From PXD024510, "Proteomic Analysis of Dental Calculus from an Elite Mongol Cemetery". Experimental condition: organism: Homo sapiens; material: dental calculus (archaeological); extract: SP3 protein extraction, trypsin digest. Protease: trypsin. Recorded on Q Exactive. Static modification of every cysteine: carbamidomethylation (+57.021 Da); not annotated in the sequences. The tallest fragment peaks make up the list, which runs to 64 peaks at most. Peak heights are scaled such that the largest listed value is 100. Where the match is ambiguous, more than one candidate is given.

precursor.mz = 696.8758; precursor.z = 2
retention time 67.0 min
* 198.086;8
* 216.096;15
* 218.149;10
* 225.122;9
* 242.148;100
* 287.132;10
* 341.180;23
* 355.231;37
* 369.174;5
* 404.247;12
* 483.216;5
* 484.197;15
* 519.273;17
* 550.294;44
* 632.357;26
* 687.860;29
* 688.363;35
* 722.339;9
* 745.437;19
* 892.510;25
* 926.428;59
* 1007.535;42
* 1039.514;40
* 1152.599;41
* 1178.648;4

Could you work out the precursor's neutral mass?
First m/z − 1.00728, then × 2: 1391.737 Da.

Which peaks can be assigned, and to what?
y2 218.149
y4 404.247
y5 519.273
y6 632.357
y7 745.437
y8 892.510
y9 1007.535
b2 216.096
b3 287.132
b2-H2O 198.086
b4-NH3 369.174
b5-H2O 483.216
b5-NH3 484.197
p-H2O(2+) 687.860
p-H2O(2+) M+1 688.363

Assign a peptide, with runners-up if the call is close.
QSAVDFLIDSVAK
Conf.: high, 99%

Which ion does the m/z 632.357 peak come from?
m/z 632.357 is assigned as y6, that is, the last 6 residues (IDSVAK), charge 1+.

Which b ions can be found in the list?
b2 and b3.